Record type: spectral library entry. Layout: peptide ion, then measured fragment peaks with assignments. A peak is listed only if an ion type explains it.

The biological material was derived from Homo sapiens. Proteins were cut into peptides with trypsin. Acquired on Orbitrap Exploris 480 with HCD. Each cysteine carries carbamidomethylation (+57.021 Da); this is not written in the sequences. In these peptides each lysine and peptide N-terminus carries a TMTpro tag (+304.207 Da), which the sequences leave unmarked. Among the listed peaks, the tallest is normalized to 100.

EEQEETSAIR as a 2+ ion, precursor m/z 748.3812
(112.087,9) [imm(R-NH3)]
(157.108,4) [y1-H2O]
(158.092,14) [y1-NH3]
(175.119,100) [y1]
(242.113,4) [int. TSA-H2O]
(260.124,5) [int. TSA]
(271.176,18) [y2-NH3]
(288.203,28) [y2]
(305.215,9) [intact tag]
(342.213,6) [y3-NH3]
(359.240,10) [y3]
(369.141,6) [int. EQE-H2O]
(387.151,7) [int. EQE]
(406.262,7) [a1]
(428.262,3) [y4-H2O]
(429.245,4) [y4-NH3]
(434.257,22) [b1]
(446.272,12) [y4]
(516.193,4) [int. EQEE]
(529.308,3) [y5-H2O]
(535.304,5) [a2]
(547.320,46) [y5]
(563.299,18) [b2]
(676.362,34) [y6]
(691.358,22) [b3]
(739.376,7) [prec-H2O^2+]
(792.405,5) [a4]
(805.404,6) [y7]
(820.400,23) [b4]
(915.451,7) [y8-H2O]
(916.433,5) [y8-NH3]
(921.445,3) [a5]
(933.462,25) [y8]
(949.442,16) [b5]
(1044.492,6) [y9-H2O]
(1050.493,6) [b6]
(1062.506,29) [y9]
(1119.509,7) [b7-H2O]
(1137.524,8) [b7]
(1190.547,6) [b8-H2O]
(1208.558,5) [b8]
Confidence in the match: almost certain

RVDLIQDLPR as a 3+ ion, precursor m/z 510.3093
(112.087,17) [imm(R-NH3)]
(157.108,3) [y1-H2O]
(158.092,16) [y1-NH3]
(175.119,65) [y1]
(215.103,3) [int. VD]
(231.161,9) [b1^2+]
(244.093,11) [int. QD]
(255.145,61) [y2-NH3]
(272.171,38) [y2]
(305.214,5) [intact tag]
(338.209,77) [b3^2+]
(357.177,10) [int. IQD]
(368.229,8) [y3-NH3]
(385.255,100) [y3]
(394.751,13) [b4^2+]
(451.293,10) [b5^2+]
(470.260,5) [int. DLIQ]
(500.282,10) [y4]
(515.322,9) [b6^2+]
(543.357,6) [b2-NH3]
(572.835,65) [b7^2+]
(611.314,10) [y5-NH3]
(628.341,29) [y5]
(629.379,4) [b8^2+]
(658.384,35) [b3-NH3]
(675.411,4) [b3]
(741.425,16) [y6]
(771.467,14) [b4-NH3]
(788.495,3) [b4]
(854.508,38) [y7]
(969.536,16) [y8]
(1068.605,18) [y9]
(1144.666,6) [b7]
Confidence in the match: almost certain